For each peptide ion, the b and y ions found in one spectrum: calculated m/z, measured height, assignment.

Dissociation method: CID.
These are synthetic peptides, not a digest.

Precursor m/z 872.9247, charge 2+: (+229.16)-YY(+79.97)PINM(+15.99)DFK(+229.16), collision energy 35
```
376.276: 28 [y1+]
393.234: 13 [b1+]
523.344: 100 [y2+]
636.263: 33 [b2+]
638.371: 8 [y3+]
676.812: 2 [y8++]
733.316: 1 [b3+]
785.406: 8 [y4+]
846.400: 13 [b4+]
899.449: 6 [y5+]
960.443: 12 [b5+]
1012.534: 2 [y6+]
1107.478: 3 [b6+]
1109.586: 28 [y7+]
1222.505: 53 [b7+]
1352.616: 7 [y8+]
1369.574: 9 [b8+]
```

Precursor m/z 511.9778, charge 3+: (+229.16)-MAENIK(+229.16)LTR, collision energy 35
```
175.119: 17 [y1+]
276.167: 2 [y2+]
361.211: 9 [b1+]
373.758: 2 [y4++]
389.251: 6 [y3+]
430.300: 4 [y5++]
432.248: 11 [b2+]
487.321: 55 [y6++]
551.843: 4 [y7++]
561.290: 28 [b3+]
573.341: 100 [b6++]
587.361: 32 [y8++]
629.883: 74 [b7++]
675.333: 21 [b4+]
680.407: 79 [b8++]
746.509: 4 [y4+]
788.417: 4 [b5+]
```

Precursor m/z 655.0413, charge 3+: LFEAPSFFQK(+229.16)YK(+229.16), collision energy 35
```
261.160: 17 [b2+]
376.276: 6 [y1+]
390.202: 8 [b3+]
448.802: 7 [y3++]
461.239: 24 [b4+]
512.831: 7 [y4++]
539.339: 8 [y2+]
558.292: 2 [b5+]
586.366: 15 [y5++]
645.324: 2 [b6+]
659.900: 2 [y6++]
703.416: 5 [y7++]
712.892: 5 [b10++]
751.942: 100 [y8++]
787.461: 46 [y9++]
792.393: 5 [b7+]
794.424: 3 [b11++]
851.982: 86 [y10++]
925.516: 4 [y11++]
939.461: 1 [b8+]
```

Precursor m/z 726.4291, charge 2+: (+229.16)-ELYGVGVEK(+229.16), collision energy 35
```
331.208: 16 [y4++]
359.213: 62 [b1+]
376.276: 80 [y1+]
472.297: 59 [b2+]
490.784: 8 [y7++]
505.318: 25 [y2+]
547.326: 1 [y8++]
604.387: 14 [y3+]
635.360: 55 [b3+]
661.408: 100 [y4+]
692.382: 46 [b4+]
760.477: 23 [y5+]
791.450: 67 [b5+]
817.498: 89 [y6+]
848.472: 25 [b6+]
947.540: 25 [b7+]
980.561: 70 [y7+]
1076.583: 66 [b8+]
1093.646: 62 [y8+]
```

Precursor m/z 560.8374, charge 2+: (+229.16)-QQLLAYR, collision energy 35
```
175.119: 16 [y1+]
338.182: 4 [y2+]
358.229: 23 [b1+]
409.219: 10 [y3+]
486.287: 24 [b2+]
522.303: 11 [y4+]
599.371: 45 [b3+]
635.388: 15 [y5+]
712.456: 65 [b4+]
763.446: 35 [y6+]
783.493: 100 [b5+]
946.556: 37 [b6+]
```

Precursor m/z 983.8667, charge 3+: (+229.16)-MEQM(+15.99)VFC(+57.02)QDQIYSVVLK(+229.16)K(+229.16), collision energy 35
```
361.211: 9 [b1+]
367.270: 4 [y2++]
376.276: 43 [y1+]
423.812: 13 [y3++]
473.347: 20 [y4++]
490.253: 25 [b2+]
522.881: 12 [y5++]
566.397: 17 [y6++]
618.312: 27 [b3+]
647.929: 49 [y7++]
704.471: 16 [y8++]
733.534: 66 [y2+]
765.347: 27 [b4+]
768.500: 97 [y9++]
826.013: 24 [y10++]
846.618: 81 [y3+]
864.416: 69 [b5+]
890.043: 10 [y11++]
945.686: 100 [y4+]
970.058: 20 [y12++]
1011.484: 65 [b6+]
1043.592: 48 [y13++]
1044.755: 47 [y5+]
1093.126: 12 [y14++]
1131.786: 73 [y6+]
1166.644: 4 [y15++]
1171.515: 24 [b7+]
1230.673: 12 [y16++]
1287.662: 47 [b17++]
1294.850: 83 [y7+]
1299.573: 10 [b8+]
1407.934: 12 [y8+]
1414.600: 20 [b9+]
1535.993: 6 [y9+]
1542.659: 10 [b10+]
1651.019: 4 [y10+]
1655.743: 6 [b11+]
1779.078: 2 [y11+]
1818.806: 2 [b12+]
```

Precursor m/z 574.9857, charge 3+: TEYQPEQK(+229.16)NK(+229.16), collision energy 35
```
231.098: 4 [b2+]
376.276: 2 [y1+]
394.161: 3 [b3+]
424.292: 2 [y3++]
488.321: 3 [y4++]
490.319: 4 [y2+]
522.219: 7 [b4+]
552.843: 2 [y5++]
601.369: 100 [y6++]
617.319: 3 [b8++]
665.398: 10 [y7++]
746.930: 21 [y8++]
748.315: 4 [b6+]
```

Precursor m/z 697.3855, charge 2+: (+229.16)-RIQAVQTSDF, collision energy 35
```
281.113: 2 [y2+]
386.271: 2 [b1+]
399.263: 3 [b5++]
463.293: 9 [b6++]
469.193: 1 [y4+]
499.355: 4 [b2+]
513.817: 6 [b7++]
557.333: 7 [b8++]
597.251: 3 [y5+]
614.846: 100 [b9++]
627.414: 4 [b3+]
797.519: 11 [b5+]
925.578: 9 [b6+]
1026.626: 2 [b7+]
1113.658: 1 [b8+]
1228.685: 1 [b9+]
```